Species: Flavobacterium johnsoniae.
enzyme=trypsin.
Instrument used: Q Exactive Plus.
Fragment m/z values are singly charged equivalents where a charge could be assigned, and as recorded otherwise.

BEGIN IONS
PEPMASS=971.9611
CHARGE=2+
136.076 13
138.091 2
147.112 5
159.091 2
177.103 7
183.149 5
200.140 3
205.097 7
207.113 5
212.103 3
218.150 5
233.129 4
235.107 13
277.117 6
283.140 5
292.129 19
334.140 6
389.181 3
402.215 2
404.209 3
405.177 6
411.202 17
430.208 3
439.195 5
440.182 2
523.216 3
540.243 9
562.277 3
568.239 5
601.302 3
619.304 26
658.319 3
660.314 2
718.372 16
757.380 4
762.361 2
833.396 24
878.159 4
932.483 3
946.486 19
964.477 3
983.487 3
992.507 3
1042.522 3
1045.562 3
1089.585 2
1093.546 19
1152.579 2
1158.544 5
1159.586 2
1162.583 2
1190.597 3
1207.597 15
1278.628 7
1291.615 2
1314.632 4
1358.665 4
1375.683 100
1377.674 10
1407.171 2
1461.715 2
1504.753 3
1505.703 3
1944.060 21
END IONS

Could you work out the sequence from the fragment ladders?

Precursor neutral mass is 1941.908 Da (m/z 971.9611, charge state 2+).

Here is the y series, read from the C-terminus and starting from water plus a proton (19.018):
y1 147.112: +128.094 = K
y2 218.150: +71.038 = A
y4 404.209: +186.059 = tentatively A + D, or E + G, order unknown
y6 562.277: +158.068 = tentatively A + S, or G + T, order unknown
y7 619.304: +57.027 = G
y8 718.372: +99.068 = V
y9 833.396: +115.024 = D
y10 946.486: +113.090 = L/I
y11 1093.546: +147.060 = F
y12 1207.597: +114.051 = N
y13 1278.628: +71.031 = A
y14 1375.683: +97.055 = P
Interval from the last y ion to the full peptide (MH+): 567.23 = residues not identified by this step

b series read N-terminus first; origin at a proton (1.007):
b2 235.107: +234.100 = tentatively A + Y, or F + S, or H + P, order unknown
b3 292.129: +57.022 = G
b4 439.195: +147.066 = F
b5 568.239: +129.044 = E

The steps fix [234.100]GFEPANFLDVG[158.068][186.059]AK, where a mass stands for residues that they leave open. Leu and Ile weigh the same, so both are written L.

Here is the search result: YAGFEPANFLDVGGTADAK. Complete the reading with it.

234.100 = YA (calculated 234.100)
158.068 = GT (calculated 158.069)
186.059 = AD (calculated 186.064)
Its calculated mass is 1941.911 Da, and the precursor gives 1941.908.

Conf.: 0.99
Fragment annotation: 136.076 (immonium Y), 147.112 (y(1)), 177.103 (int(GF-CO)), 200.140 (y(2)-H2O), 205.097 (int(GF)), 207.113 (a(2)), 218.150 (y(2)), 235.107 (b(2)), 277.117 (int(FE)), 283.140 (int(PAN)), 292.129 (b(3)), 334.140 (int(GFE)), 404.209 (y(4)), 405.177 (int(AGFE)), 411.202 (a(4)), 430.208 (int(PANF)), 439.195 (b(4)), 540.243 (a(5)), 562.277 (y(6)), 568.239 (b(5)), 619.304 (y(7)), 658.319 (int(PANFLD)), 718.372 (y(8)), 833.396 (y(9)), 946.486 (y(10)), 1093.546 (y(11)), 1207.597 (y(12)), 1278.628 (y(13)), 1358.665 (y(14)-NH3), 1375.683 (y(14))